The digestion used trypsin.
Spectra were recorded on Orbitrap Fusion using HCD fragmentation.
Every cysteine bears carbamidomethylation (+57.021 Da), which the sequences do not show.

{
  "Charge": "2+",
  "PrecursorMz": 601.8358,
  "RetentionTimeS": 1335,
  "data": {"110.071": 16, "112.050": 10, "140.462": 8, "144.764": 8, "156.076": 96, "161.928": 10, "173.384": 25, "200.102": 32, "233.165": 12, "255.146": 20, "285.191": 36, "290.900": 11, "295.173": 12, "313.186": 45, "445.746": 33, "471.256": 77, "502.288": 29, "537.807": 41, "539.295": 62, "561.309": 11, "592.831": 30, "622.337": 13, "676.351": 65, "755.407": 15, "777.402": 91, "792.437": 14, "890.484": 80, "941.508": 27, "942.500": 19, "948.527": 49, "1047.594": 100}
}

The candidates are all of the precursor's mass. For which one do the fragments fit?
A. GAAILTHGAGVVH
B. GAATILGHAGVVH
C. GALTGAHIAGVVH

It is A, GAAILTHGAGVVH. The number of matched b and y ions is 14 for A, 9 for B and 7 for C.

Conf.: 99%
Fragment annotation: 110.071 is H immonium, 156.076 is y1, 200.102 is b3, 255.146 is y2, 285.191 is a4, 295.173 is b4-H2O, 313.186 is b4, 445.746 is y9++, 502.288 is y10++, 537.807 is y11++, 539.295 is y6, 592.831 is prec-H2O++, 676.351 is y7, 777.402 is y8, 792.437 is b9, 890.484 is y9, 948.527 is b11, 1047.594 is b12